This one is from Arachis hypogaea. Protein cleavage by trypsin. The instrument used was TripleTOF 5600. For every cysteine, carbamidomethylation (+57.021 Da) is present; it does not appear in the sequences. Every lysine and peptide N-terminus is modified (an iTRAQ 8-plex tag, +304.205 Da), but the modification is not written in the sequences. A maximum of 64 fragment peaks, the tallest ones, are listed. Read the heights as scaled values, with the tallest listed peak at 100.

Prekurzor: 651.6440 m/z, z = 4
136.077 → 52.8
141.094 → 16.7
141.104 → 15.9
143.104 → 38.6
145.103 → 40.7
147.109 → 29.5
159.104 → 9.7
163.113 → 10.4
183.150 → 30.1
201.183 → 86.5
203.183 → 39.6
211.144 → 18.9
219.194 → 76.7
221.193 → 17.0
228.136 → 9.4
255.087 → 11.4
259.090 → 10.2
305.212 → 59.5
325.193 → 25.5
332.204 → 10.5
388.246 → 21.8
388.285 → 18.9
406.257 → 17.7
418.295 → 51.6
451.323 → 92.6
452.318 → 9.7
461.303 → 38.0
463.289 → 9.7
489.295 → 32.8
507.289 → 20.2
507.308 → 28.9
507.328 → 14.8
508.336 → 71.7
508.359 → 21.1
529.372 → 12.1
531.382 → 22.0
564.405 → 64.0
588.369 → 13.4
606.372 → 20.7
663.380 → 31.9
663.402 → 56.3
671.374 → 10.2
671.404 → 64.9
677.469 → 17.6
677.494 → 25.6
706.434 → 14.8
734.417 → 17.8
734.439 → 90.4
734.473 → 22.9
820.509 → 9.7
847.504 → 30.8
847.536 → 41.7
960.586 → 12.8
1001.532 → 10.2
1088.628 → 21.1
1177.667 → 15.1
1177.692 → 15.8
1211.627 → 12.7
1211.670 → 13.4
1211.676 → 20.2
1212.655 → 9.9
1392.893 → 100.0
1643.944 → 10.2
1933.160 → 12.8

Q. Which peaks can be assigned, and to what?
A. 451.323 y1 +K; 508.336 y2 +G; 671.404 y3 +Y; 1001.532 y6 +NSE; 1211.670 y8 +PL; 1643.944 y9 +K; 406.257 b1 +T; 507.308 b2 +T; 606.372 b3 +V; 663.402 b4 +G; 734.439 b5 +A; 847.504 b6 +L; 960.586 b7 +L; 1392.893 b8 +K; 1933.160 b13; 489.295 b2-H2O; 588.369 b3-H2O; 228.136 int(VGA); 136.077 Imm-Y; 305.212 whole tag

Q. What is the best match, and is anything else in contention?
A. TTVGALLKPLNSEYGK (high)

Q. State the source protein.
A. Cytochrome b6 (Ahy_A02g007939, A0A445EDG2), residues 150 to 165; the same sequence is also encoded elsewhere (other genes: 6).

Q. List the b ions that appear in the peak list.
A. b1, b2, b3, b4, b5, b6, b7, b8 and b13.